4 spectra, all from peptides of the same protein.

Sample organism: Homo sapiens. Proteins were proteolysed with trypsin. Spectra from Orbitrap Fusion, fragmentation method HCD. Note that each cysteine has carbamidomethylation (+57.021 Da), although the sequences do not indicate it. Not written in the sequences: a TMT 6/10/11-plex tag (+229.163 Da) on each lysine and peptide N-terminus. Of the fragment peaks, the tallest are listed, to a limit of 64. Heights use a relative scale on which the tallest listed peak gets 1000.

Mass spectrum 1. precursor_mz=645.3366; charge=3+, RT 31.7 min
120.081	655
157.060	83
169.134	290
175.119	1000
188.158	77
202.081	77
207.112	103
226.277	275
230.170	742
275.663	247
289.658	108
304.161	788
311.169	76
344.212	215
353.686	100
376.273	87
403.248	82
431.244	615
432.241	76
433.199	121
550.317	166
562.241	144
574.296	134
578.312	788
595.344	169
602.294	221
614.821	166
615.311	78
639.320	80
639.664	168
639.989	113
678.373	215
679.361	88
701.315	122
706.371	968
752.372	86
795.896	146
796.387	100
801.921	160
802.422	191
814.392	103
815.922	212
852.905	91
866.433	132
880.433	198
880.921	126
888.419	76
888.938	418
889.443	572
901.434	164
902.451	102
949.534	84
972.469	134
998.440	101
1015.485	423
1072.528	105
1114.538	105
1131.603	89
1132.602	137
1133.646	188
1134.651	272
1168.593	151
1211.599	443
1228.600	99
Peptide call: NSFQPVNSLREEER
P(correct): 99%
Peak identities:
120.081	655 [Imm-F]
157.060	83 [unassigned]
169.134	290 [unassigned]
175.119	1000 [y1]
188.158	77 [unassigned]
202.081	77 [int(NS)]
207.112	103 [unassigned]
226.277	275 [unassigned]
230.170	742 [intact tag]
275.663	247 [unassigned]
289.658	108 [unassigned]
304.161	788 [y2]
311.169	76 [int(PVN)]
344.212	215 [b1]
353.686	100 [unassigned]
376.273	87 [unassigned]
403.248	82 [a2]
431.244	615 [b2]
432.241	76 [unassigned]
433.199	121 [y3]
550.317	166 [a3]
562.241	144 [y4]
574.296	134 [unassigned]
578.312	788 [b3]
595.344	169 [unassigned]
602.294	221 [unassigned]
614.821	166 [y10^2]
615.311	78 [unassigned]
639.320	80 [unassigned]
639.664	168 [precursor-17^3]
639.989	113 [unassigned]
678.373	215 [b10-17^2]
679.361	88 [unassigned]
701.315	122 [y5-17]
706.371	968 [b4]
752.372	86 [unassigned]
795.896	146 [y13^2]
796.387	100 [unassigned]
801.921	160 [unassigned]
802.422	191 [unassigned]
814.392	103 [unassigned]
815.922	212 [b12^2]
852.905	91 [unassigned]
866.433	132 [unassigned]
880.433	198 [unassigned]
880.921	126 [unassigned]
888.419	76 [unassigned]
888.938	418 [unassigned]
889.443	572 [unassigned]
901.434	164 [y7-17]
902.451	102 [unassigned]
949.534	84 [unassigned]
972.469	134 [unassigned]
998.440	101 [unassigned]
1015.485	423 [y8-17]
1072.528	105 [unassigned]
1114.538	105 [y9-17]
1131.603	89 [unassigned]
1132.602	137 [unassigned]
1133.646	188 [unassigned]
1134.651	272 [unassigned]
1168.593	151 [unassigned]
1211.599	443 [y10-17]
1228.600	99 [unassigned]

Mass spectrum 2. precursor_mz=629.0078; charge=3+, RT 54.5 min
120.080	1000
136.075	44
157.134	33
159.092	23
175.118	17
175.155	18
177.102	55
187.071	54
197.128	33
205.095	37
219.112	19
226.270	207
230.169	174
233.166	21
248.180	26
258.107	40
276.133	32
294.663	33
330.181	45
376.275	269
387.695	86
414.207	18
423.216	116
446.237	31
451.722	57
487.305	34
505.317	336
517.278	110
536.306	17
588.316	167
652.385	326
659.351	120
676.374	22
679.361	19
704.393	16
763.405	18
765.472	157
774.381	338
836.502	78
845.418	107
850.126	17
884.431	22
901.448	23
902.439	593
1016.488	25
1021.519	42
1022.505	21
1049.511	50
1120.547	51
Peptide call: ESAAADAGFALFEK
P(correct): 99%
Peak identities:
120.080	1000 [Imm-F]
136.075	44 [unassigned]
157.134	33 [unassigned]
159.092	23 [unassigned]
175.118	17 [unassigned]
175.155	18 [unassigned]
177.102	55 [int(GF-28)]
187.071	54 [int(AD)]
197.128	33 [unassigned]
205.095	37 [int(GF)]
219.112	19 [int(FA)]
226.270	207 [unassigned]
230.169	174 [intact tag]
233.166	21 [unassigned]
248.180	26 [unassigned]
258.107	40 [int(AAD)]
276.133	32 [int(AGF)]
294.663	33 [unassigned]
330.181	45 [unassigned]
376.275	269 [y1]
387.695	86 [unassigned]
414.207	18 [unassigned]
423.216	116 [unassigned]
446.237	31 [b2]
451.722	57 [unassigned]
487.305	34 [y2-18]
505.317	336 [y2]
517.278	110 [b3]
536.306	17 [unassigned]
588.316	167 [b4]
652.385	326 [y3]
659.351	120 [b5]
676.374	22 [unassigned]
679.361	19 [unassigned]
704.393	16 [unassigned]
763.405	18 [unassigned]
765.472	157 [y4]
774.381	338 [b6]
836.502	78 [y5]
845.418	107 [b7]
850.126	17 [unassigned]
884.431	22 [b8-18]
901.448	23 [unassigned]
902.439	593 [b8]
1016.488	25 [unassigned]
1021.519	42 [a9]
1022.505	21 [unassigned]
1049.511	50 [b9]
1120.547	51 [b10]

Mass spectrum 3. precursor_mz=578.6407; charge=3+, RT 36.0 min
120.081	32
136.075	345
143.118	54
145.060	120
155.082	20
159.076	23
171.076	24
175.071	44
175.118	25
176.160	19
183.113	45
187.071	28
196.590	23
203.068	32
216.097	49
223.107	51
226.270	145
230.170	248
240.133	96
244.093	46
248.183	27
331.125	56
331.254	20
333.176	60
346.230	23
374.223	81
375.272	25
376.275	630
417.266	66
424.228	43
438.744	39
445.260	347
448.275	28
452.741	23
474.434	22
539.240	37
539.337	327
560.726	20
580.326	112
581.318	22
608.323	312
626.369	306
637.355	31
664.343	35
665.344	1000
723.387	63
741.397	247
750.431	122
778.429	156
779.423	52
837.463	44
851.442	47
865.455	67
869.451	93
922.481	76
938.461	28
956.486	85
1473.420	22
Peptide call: GSAYGLSGADSYK
P(correct): 99%
Peak identities:
120.081	32 [unassigned]
136.075	345 [Imm-Y]
143.118	54 [unassigned]
145.060	120 [int(SG)]
155.082	20 [unassigned]
159.076	23 [int(SA)]
171.076	24 [unassigned]
175.071	44 [int(DS-28)]
175.118	25 [unassigned]
176.160	19 [unassigned]
183.113	45 [unassigned]
187.071	28 [int(AD)]
196.590	23 [unassigned]
203.068	32 [int(DS)]
216.097	49 [int(SGA)]
223.107	51 [unassigned]
226.270	145 [unassigned]
230.170	248 [intact tag]
240.133	96 [unassigned]
244.093	46 [int(GAD)]
248.183	27 [unassigned]
331.125	56 [int(SGAD)]
331.254	20 [unassigned]
333.176	60 [unassigned]
346.230	23 [a2]
374.223	81 [b2]
375.272	25 [unassigned]
376.275	630 [y1]
417.266	66 [a3]
424.228	43 [unassigned]
438.744	39 [unassigned]
445.260	347 [b3]
448.275	28 [unassigned]
452.741	23 [unassigned]
474.434	22 [unassigned]
539.240	37 [unassigned]
539.337	327 [y2]
560.726	20 [unassigned]
580.326	112 [a4]
581.318	22 [unassigned]
608.323	312 [b4]
626.369	306 [y3]
637.355	31 [unassigned]
664.343	35 [unassigned]
665.344	1000 [b5]
723.387	63 [y4-18]
741.397	247 [y4]
750.431	122 [a6]
778.429	156 [b6]
779.423	52 [unassigned]
837.463	44 [a7]
851.442	47 [y6-18]
865.455	67 [b7]
869.451	93 [y6]
922.481	76 [b8]
938.461	28 [unassigned]
956.486	85 [y7]
1473.420	22 [unassigned]

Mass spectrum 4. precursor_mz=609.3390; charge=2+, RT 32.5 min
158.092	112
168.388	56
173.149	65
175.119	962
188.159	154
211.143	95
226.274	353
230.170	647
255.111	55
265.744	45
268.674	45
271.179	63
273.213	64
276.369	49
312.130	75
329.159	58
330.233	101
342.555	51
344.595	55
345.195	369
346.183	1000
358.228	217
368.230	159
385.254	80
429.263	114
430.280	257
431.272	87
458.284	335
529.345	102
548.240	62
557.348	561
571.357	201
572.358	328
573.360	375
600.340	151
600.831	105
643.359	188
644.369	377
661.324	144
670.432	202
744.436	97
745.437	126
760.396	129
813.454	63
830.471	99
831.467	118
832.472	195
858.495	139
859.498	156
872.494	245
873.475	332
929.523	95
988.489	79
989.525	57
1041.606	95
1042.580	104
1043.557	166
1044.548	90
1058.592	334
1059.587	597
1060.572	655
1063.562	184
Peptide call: DLVLSDGNR
P(correct): 99%
Peak identities:
158.092	112 [y1-17]
168.388	56 [unassigned]
173.149	65 [unassigned]
175.119	962 [y1]
188.159	154 [unassigned]
211.143	95 [unassigned]
226.274	353 [unassigned]
230.170	647 [intact tag]
255.111	55 [unassigned]
265.744	45 [unassigned]
268.674	45 [unassigned]
271.179	63 [unassigned]
273.213	64 [unassigned]
276.369	49 [unassigned]
312.130	75 [unassigned]
329.159	58 [y3-17]
330.233	101 [unassigned]
342.555	51 [unassigned]
344.595	55 [unassigned]
345.195	369 [b1]
346.183	1000 [y3]
358.228	217 [unassigned]
368.230	159 [unassigned]
385.254	80 [unassigned]
429.263	114 [unassigned]
430.280	257 [a2]
431.272	87 [unassigned]
458.284	335 [b2]
529.345	102 [a3]
548.240	62 [y5]
557.348	561 [b3]
571.357	201 [unassigned]
572.358	328 [unassigned]
573.360	375 [unassigned]
600.340	151 [precursor-18^2]
600.831	105 [precursor-17^2]
643.359	188 [unassigned]
644.369	377 [unassigned]
661.324	144 [y6]
670.432	202 [b4]
744.436	97 [unassigned]
745.437	126 [unassigned]
760.396	129 [y7]
813.454	63 [unassigned]
830.471	99 [unassigned]
831.467	118 [unassigned]
832.472	195 [unassigned]
858.495	139 [unassigned]
859.498	156 [unassigned]
872.494	245 [b6]
873.475	332 [y8]
929.523	95 [b7]
988.489	79 [unassigned]
989.525	57 [unassigned]
1041.606	95 [unassigned]
1042.580	104 [unassigned]
1043.557	166 [b8]
1044.548	90 [unassigned]
1058.592	334 [unassigned]
1059.587	597 [unassigned]
1060.572	655 [unassigned]
1063.562	184 [unassigned]

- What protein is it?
  RNA-binding protein 5 (RBM5, P52756).

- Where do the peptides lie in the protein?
  DLVLSDGNR (319-327), NSFQPVNSLREEER (560-573), ESAAADAGFALFEK (575-588), GSAYGLSGADSYK (788-800).

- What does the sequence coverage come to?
  In residues: 50 of 815, or 6%.